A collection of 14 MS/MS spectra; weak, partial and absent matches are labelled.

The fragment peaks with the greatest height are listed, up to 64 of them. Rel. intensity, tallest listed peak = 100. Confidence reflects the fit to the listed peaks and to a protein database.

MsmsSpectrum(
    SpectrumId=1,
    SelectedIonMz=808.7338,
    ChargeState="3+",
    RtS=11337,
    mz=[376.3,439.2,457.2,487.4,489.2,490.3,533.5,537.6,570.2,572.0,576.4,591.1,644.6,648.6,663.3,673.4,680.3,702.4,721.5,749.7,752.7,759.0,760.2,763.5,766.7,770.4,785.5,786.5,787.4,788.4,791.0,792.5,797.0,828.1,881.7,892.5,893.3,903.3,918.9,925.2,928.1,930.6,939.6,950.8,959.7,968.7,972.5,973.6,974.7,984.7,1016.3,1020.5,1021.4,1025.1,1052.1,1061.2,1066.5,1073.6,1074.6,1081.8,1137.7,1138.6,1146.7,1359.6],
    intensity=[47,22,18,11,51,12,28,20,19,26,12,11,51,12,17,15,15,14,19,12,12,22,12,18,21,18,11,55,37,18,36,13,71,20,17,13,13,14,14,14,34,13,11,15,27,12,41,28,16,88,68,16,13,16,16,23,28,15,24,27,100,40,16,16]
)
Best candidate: [TMT6plex]-HISQISVADDDDESLLGHLM (secure)
PTMs: a TMT 6/10/11-plex tag on the N-terminus; Molecular formula: C100[13C]4H167N26[15N]O37S; Mass error: -1.9 ppm; Protein's organism: Rattus norvegicus
Explained peaks: 457.2: y4; 533.5: b8++; 570.2: y5; 591.1: b9++; 648.6: b10++; 680.3: y12++; 763.5: b12++; 770.4: y7; 828.1: b13++; 928.1: b15++; 984.7: b16++; 1081.8: b18++; 1359.6: y12

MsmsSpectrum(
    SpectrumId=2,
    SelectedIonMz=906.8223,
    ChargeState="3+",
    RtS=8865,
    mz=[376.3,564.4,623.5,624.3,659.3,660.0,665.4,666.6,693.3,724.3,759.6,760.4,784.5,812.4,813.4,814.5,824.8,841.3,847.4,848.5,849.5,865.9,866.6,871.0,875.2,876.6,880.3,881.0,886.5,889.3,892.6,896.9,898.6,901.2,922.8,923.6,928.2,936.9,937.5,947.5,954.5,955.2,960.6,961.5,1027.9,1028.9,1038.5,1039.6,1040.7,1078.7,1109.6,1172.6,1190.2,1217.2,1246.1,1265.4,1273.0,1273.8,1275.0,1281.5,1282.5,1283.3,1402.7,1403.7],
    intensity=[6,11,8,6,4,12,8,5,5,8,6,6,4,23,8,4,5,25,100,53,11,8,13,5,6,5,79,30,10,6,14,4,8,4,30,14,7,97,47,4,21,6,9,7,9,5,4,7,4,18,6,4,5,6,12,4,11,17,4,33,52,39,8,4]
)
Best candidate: [TMT6plex]-GTNYFPEYAEK[TMT6plex]IPGESTK[TMT6plex] (secure)
PTMs: a TMT 6/10/11-plex tag on the N-terminus, a TMT 6/10/11-plex tag on K11 and a TMT 6/10/11-plex tag on K18; Molecular formula: C116[13C]12H195N24[15N]3O37; Mass error: -2.6 ppm; Protein's organism: Rattus norvegicus
Explained peaks: 376.3: y1; 564.4: y3; 665.4: b4; 693.3: y4; 759.6: y10++; 784.5: a5; 812.4: b5; 813.4: b5 isotope; 841.3: y11++; 847.4: y6; 848.5: y6 isotope; 871.0: b11-H2O++; 880.3: b11++; 936.9: b12++; 954.5: y13++; 960.6: y7; 961.5: y7 isotope; 1027.9: y14++; 1038.5: b7; 1109.6: y15++

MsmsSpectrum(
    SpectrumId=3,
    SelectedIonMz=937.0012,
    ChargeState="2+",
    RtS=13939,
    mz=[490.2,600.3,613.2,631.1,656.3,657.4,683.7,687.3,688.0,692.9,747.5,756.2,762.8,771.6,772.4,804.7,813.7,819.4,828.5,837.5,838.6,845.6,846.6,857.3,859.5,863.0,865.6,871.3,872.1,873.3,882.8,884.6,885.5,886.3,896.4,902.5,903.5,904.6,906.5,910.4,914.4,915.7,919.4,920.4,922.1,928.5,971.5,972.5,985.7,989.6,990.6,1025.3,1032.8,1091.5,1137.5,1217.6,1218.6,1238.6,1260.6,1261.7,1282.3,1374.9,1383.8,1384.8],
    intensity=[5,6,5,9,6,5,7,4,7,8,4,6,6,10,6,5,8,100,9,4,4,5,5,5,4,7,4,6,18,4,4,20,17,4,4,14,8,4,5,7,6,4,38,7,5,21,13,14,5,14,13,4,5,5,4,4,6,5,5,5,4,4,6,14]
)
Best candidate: [TMT6plex]-EPTVDISPDTVGTLSL (favoured)
Explained peaks: 490.2: y5; 656.3: b4; 771.6: b5; 884.6: b6; 902.5: y9; 903.5: y9 isotope; 971.5: b7; 989.6: y10; 1217.6: y12; 1383.8: b11

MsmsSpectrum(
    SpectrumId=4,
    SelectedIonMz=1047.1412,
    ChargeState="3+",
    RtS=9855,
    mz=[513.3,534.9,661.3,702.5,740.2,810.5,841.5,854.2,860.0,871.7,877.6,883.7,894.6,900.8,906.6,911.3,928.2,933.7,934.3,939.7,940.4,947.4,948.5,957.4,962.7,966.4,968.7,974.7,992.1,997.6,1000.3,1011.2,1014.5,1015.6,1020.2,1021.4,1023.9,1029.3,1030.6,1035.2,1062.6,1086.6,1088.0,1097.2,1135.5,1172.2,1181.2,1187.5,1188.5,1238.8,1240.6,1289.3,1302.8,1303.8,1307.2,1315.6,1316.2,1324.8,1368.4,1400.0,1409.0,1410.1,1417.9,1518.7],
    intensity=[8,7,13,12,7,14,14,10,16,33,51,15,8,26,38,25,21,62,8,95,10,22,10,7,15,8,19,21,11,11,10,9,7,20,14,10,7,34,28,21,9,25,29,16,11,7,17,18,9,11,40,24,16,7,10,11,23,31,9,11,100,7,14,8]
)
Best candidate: [TMT6plex]-SPVQEASSATDTDTNSQEDPADTASVSSL (probable)
PTMs: a TMT 6/10/11-plex tag on the N-terminus; Molecular formula: C123[13C]4H204N33[15N]O58; Mass error: -4.6 ppm; Protein's organism: Rattus norvegicus
Explained peaks: 513.3: b3; 810.5: b14++; 841.5: b6; 911.3: b7-NH3 or b16++; 947.4: y10; 948.5: y10 isotope; 1015.6: b8; 1030.6: b18-H2O++; 1062.6: y11; 1086.6: b9; 1088.0: b19-H2O++; 1097.2: b19++; 1172.2: b21-H2O++; 1181.2: b21++; 1187.5: b10; 1188.5: b10 isotope; 1238.8: b22++; 1289.3: b23++; 1315.6: b24-H2O++; 1324.8: b24++; 1368.4: b25++; 1409.0: b26-H2O++; 1417.9: b26++; 1518.7: b13

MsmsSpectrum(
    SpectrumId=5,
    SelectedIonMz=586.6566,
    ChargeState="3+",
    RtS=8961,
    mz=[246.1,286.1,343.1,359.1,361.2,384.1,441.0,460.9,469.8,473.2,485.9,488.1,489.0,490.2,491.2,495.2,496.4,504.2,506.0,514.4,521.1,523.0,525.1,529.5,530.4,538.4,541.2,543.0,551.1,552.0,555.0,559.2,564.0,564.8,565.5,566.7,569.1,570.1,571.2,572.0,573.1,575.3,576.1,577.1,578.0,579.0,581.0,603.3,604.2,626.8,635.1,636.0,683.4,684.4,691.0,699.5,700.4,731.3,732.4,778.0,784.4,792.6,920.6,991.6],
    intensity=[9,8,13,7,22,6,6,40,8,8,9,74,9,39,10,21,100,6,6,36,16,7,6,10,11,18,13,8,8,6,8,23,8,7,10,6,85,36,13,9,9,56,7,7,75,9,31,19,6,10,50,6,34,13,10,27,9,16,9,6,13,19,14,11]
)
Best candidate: [TMT6plex]-NILLTNEQLEN[Deamidated]AR (probable)
PTMs: a TMT 6/10/11-plex tag on the N-terminus and deamidation on N11; Molecular formula: C72[13C]4H129N20[15N]O26; Mass error: -2.4 ppm; Protein's organism: Rattus norvegicus
Explained peaks: 246.1: y2; 343.1: y3-H2O; 361.2: y3; 473.2: y4-NH3; 488.1: y8++; 490.2: y4; 491.2: y4 isotope; 514.4: b7++; 538.4: y9++; 603.3: y5; 604.2: y5 isotope; 635.1: b9++; 683.4: b4; 684.4: b4 isotope; 699.5: b10++; 731.3: y6; 732.4: y6 isotope; 784.4: b5; 792.6: b12++

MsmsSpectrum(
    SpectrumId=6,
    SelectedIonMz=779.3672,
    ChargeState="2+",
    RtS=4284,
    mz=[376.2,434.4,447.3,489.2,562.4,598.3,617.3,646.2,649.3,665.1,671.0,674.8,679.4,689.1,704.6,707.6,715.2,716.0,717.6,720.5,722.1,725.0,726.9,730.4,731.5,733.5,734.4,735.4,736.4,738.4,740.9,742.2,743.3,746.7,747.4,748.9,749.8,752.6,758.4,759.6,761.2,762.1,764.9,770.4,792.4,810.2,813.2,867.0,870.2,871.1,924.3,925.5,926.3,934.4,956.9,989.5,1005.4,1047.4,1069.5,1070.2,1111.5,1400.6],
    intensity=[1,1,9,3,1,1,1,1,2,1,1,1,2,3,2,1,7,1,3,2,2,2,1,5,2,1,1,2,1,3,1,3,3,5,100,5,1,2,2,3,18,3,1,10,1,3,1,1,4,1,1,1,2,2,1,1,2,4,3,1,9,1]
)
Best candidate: [TMT6plex]-SGDC[Carbamidomethyl]AM[Oxidation]EDAK[TMT6plex] (favoured)
Explained peaks: 447.3: y2; 489.2: b3; 770.4: parent-H2O++; 1069.5: y7; 1111.5: b8

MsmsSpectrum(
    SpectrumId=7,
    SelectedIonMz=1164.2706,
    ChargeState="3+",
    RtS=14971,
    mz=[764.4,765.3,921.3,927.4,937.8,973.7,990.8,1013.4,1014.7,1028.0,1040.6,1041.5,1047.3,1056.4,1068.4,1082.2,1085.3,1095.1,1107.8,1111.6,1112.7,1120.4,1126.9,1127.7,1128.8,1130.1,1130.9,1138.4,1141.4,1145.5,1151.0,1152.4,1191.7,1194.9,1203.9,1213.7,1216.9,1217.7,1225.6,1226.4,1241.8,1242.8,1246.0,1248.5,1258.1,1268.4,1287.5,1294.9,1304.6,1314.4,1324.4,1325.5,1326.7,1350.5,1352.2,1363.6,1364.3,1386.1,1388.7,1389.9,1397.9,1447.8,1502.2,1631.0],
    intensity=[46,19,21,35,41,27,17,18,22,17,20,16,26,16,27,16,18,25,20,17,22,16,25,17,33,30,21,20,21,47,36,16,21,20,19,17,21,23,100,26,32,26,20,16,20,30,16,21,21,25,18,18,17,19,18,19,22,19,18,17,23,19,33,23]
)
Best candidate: [TMT6plex]-AGLTVNDIDIFEINEAFASQALYC[Carbamidomethyl]VEK[TMT6plex] via the M+2 peak (favoured); alternatively [TMT6plex]-AGLTVNDIDIFEIN[Deamidated]EAFASQALYC[Carbamidomethyl]VEK[TMT6plex] via the M+1 peak (outside chance)
Either deamidation, or the instrument picked a heavier isotope.
Explained peaks (first sequence): 764.4: y4; 765.3: y4 isotope; 927.4: y5; 937.8: b15++; 1040.6: y6; 1041.5: y6 isotope; 1082.2: b18++; 1111.6: y7; 1128.8: b9; 1225.6: b21++; 1241.8: b10; 1242.8: b10 isotope; 1363.6: b23++; 1388.7: b11; 1397.9: y10; 1631.0: b13

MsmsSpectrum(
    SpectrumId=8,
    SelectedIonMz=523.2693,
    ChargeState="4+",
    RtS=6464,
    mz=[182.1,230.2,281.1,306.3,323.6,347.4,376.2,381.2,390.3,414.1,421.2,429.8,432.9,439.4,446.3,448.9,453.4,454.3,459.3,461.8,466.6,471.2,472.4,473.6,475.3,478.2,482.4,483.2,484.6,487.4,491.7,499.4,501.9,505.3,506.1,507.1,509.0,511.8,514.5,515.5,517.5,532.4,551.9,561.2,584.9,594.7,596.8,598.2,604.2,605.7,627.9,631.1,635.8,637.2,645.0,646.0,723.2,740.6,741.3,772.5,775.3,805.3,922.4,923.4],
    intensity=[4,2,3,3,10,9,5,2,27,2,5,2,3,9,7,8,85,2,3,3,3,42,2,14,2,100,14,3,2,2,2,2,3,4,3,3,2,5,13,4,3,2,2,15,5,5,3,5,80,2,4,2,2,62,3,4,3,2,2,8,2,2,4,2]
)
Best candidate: [TMT6plex]-DHEK[TMT6plex]AEFEVHEVY (secure)
PTMs: a TMT 6/10/11-plex tag on the N-terminus and a TMT 6/10/11-plex tag on K4; Molecular formula: C89[13C]8H142N20[15N]2O29; Mass error: -2.0 ppm; Protein's organism: Rattus norvegicus
Explained peaks: 182.1: y1; 281.1: y2; 323.6: y5++; 390.3: b6+++; 439.4: b7+++; 461.8: y7++; 482.4: b2 or b8+++; 561.2: b10+++; 584.9: b6++; 604.2: b11+++; 637.2: b12+++; 772.5: b9++; 775.3: y6; 922.4: y7; 923.4: y7 isotope

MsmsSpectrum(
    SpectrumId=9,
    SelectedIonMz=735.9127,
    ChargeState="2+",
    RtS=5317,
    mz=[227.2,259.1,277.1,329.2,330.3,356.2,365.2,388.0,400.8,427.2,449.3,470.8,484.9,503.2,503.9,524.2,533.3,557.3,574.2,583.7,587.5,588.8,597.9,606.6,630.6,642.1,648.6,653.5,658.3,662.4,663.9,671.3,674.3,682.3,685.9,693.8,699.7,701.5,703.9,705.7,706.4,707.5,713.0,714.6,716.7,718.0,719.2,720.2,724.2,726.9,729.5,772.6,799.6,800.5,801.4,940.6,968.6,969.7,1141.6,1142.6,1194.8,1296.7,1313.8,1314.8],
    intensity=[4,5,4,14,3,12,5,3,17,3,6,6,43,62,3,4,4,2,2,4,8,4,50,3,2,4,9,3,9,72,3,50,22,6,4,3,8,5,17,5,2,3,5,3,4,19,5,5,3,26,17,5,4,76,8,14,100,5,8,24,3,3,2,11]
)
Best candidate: [TMT6plex]-K[TMT6plex]AAAPAPEEE (secure)
PTMs: a TMT 6/10/11-plex tag on the N-terminus and a TMT 6/10/11-plex tag on K1; Molecular formula: C59[13C]8H109N13[15N]2O21; Mass error: -1.6 ppm
Explained peaks: 259.1: y2-H2O; 277.1: y2; 484.9: b6++; 503.2: y4; 574.2: y5; 587.5: b1; 597.9: b8++; 630.6: a2; 658.3: b2; 662.4: b9++; 671.3: y6; 701.5: a3; 726.9: parent-H2O++; 729.5: b3; 772.6: a4; 800.5: b4; 801.4: b4 isotope; 940.6: a6; 968.6: b6; 969.7: b6 isotope; 1194.8: b8

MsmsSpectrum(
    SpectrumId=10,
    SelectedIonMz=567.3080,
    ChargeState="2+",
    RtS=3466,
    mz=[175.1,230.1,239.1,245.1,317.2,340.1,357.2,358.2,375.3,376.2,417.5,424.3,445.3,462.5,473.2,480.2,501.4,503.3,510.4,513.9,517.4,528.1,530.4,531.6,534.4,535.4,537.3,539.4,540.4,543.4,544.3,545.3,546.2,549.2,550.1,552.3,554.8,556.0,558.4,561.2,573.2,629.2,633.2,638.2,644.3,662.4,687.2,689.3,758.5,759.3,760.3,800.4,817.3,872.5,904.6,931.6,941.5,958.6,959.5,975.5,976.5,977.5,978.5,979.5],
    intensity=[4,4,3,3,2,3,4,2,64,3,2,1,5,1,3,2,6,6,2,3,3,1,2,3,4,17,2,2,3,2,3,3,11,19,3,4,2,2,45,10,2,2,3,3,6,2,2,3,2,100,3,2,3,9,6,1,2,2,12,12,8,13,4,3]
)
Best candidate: [TMT6plex]-SQQADLSR (secure)
PTMs: a TMT 6/10/11-plex tag on the N-terminus; Molecular formula: C43[13C]4H81N14[15N]O17; Mass error: -2.2 ppm
Explained peaks: 175.1: y1; 245.1: y2-NH3; 317.2: b1; 357.2: y3-H2O; 375.3: y3; 376.2: y3 isotope; 445.3: b2; 473.2: y4-NH3; 544.3: y5-NH3; 545.3: a3; 558.4: parent-H2O++; 561.2: y5; 573.2: b3; 644.3: b4; 689.3: y6; 759.3: b5; 760.3: b5 isotope; 800.4: y7-NH3; 817.3: y7; 872.5: b6; 941.5: b7-H2O; 959.5: b7

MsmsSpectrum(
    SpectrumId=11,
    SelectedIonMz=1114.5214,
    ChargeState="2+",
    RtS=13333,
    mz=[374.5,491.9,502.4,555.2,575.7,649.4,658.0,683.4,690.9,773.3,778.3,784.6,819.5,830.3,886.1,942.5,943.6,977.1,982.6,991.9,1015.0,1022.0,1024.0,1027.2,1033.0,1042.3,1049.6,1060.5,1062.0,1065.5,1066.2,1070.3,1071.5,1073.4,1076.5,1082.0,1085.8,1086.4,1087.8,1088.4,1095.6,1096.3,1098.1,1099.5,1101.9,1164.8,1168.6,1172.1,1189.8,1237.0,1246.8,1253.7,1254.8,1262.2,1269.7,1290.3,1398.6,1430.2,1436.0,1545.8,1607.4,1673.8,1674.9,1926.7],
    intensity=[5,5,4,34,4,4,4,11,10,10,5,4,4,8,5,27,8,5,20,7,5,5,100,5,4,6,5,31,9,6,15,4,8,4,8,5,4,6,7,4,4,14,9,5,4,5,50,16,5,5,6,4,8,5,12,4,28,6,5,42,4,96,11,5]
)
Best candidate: [TMT6plex]-TAC[Carbamidomethyl]QEYSVTEFQPLYY (probable)
PTMs: a TMT 6/10/11-plex tag on the N-terminus and carbamidomethylation on C3; Molecular formula: C99[13C]4H147N20[15N]O32S; Mass error: -2.9 ppm; Protein's organism: Rattus norvegicus
Explained peaks: 555.2: y4; 683.4: y5; 819.5: b5; 830.3: y6; 942.5: y7-NH3; 943.6: y7-NH3 isotope; 982.6: b6; 1060.5: y8; 1168.6: b8; 1246.8: y10; 1269.7: b9; 1398.6: b10; 1545.8: b11; 1673.8: b12; 1674.9: b12 isotope

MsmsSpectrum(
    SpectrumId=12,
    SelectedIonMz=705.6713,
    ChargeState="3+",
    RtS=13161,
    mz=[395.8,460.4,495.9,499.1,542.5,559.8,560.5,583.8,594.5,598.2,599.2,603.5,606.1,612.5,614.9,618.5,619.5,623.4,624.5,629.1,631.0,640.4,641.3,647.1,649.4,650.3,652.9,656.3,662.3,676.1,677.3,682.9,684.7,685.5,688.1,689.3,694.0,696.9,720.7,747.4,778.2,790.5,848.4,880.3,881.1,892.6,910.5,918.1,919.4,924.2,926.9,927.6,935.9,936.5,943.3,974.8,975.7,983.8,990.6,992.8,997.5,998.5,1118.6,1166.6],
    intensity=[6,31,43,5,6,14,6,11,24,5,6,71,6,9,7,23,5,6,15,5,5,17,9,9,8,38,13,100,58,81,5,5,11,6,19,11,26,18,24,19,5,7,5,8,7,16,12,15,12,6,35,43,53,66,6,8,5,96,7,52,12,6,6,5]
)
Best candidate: [TMT6plex]-AVDFQEAQSYADDNSLL (probable)
PTMs: a TMT 6/10/11-plex tag on the N-terminus; Molecular formula: C89[13C]4H140N21[15N]O34; Mass error: -4.1 ppm; Protein's organism: Rattus norvegicus
Explained peaks: 460.4: b6++; 495.9: b7++; 559.8: b8++; 594.5: b9-H2O++; 603.5: b9++; 662.3: b4; 676.1: y6; 684.7: b10++; 720.7: b11++; 747.4: y7; 790.5: b5; 892.6: b14++; 910.5: y8; 919.4: b6; 926.9: b15-H2O++; 935.9: b15++; 990.6: b7; 992.8: b16++; 997.5: y9; 998.5: y9 isotope; 1118.6: b8

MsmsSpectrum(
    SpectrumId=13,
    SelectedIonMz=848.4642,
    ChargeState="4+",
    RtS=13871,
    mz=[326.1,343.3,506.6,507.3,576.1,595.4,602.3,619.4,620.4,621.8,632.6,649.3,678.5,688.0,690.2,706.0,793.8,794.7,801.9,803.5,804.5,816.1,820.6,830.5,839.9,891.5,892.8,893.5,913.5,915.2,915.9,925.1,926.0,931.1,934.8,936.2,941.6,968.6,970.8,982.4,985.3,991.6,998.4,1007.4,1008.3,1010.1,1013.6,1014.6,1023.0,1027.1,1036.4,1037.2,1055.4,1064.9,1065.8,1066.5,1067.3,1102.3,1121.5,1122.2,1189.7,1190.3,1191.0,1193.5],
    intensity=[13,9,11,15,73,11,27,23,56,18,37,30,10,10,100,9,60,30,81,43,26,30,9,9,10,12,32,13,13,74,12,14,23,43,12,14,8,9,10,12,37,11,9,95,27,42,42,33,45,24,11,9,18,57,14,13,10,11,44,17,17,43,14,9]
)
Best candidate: [TMT6plex]-LSGDSNPLHIDPSFASIAGFEK[TMT6plex]PILHGL (secure)
PTMs: a TMT 6/10/11-plex tag on the N-terminus and a TMT 6/10/11-plex tag on K22; Molecular formula: C150[13C]8H246N36[15N]2O44; Mass error: -3.3 ppm; Protein's organism: Rattus norvegicus
Explained peaks: 326.1: y3; 343.3: b1; 576.1: b9++; 602.3: b4; 632.6: b10++; 649.3: y6; 690.2: b11++; 706.0: y11++; 793.8: y20+++; 803.5: b6; 804.5: b6 isotope; 915.2: y15++; 934.8: b16++; 1007.4: y17++; 1013.6: b8; 1014.6: b8 isotope; 1055.4: b19++; 1064.9: y18++; 1121.5: y19++; 1189.7: y20++; 1193.5: b21++

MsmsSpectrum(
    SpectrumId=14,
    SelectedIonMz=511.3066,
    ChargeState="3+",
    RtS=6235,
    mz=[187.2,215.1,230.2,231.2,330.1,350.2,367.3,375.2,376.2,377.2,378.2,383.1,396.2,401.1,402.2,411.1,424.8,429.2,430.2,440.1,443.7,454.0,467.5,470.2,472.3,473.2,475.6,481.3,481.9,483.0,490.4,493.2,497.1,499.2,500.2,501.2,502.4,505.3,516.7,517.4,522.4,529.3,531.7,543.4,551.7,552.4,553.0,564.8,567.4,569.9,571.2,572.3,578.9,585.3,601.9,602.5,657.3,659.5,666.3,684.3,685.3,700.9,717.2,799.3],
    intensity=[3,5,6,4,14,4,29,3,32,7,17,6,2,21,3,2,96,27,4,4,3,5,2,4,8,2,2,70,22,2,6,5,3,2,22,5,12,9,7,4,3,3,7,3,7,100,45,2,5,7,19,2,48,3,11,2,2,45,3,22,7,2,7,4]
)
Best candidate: VDDVAALDK[TMT6plex]K[TMT6plex] (secure)
PTMs: a TMT 6/10/11-plex tag on K9 and a TMT 6/10/11-plex tag on K10; Molecular formula: C62[13C]8H120N14[15N]2O21; Mass error: -2.8 ppm; Protein's organism: Rattus norvegicus
Explained peaks: 187.2: a2; 215.1: b2; 330.1: b3; 367.3: y2++; 376.2: y1; 377.2: y1 isotope; 401.1: a4; 424.8: y3++; 429.2: b4; 430.2: b4 isotope; 481.3: y4++; 500.2: b5; 501.2: b5 isotope; 505.3: parent-H2O+++; 552.4: y6++; 571.2: b6; 572.3: b6 isotope; 578.9: b9++; 601.9: y7++; 659.5: y8++; 666.3: b7-H2O; 684.3: b7; 685.3: b7 isotope; 799.3: b8

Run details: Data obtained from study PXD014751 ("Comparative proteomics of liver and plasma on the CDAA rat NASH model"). Source species: Rattus norvegicus. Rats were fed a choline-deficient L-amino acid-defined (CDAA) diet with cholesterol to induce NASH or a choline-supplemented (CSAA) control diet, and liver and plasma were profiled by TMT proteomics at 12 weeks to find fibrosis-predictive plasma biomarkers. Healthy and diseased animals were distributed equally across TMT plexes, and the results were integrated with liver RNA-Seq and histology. Recorded for this sample: strain: Han Wistar (RjHan:WI); time: 12 weeks on diet; diet: CDAA and CSAA animals mixed in one TMT plex. Digest: trypsin. Spectra from Orbitrap Fusion Lumos, fragmentation method CID. Fragment masses are of low resolution, good to about 0.5 m/z.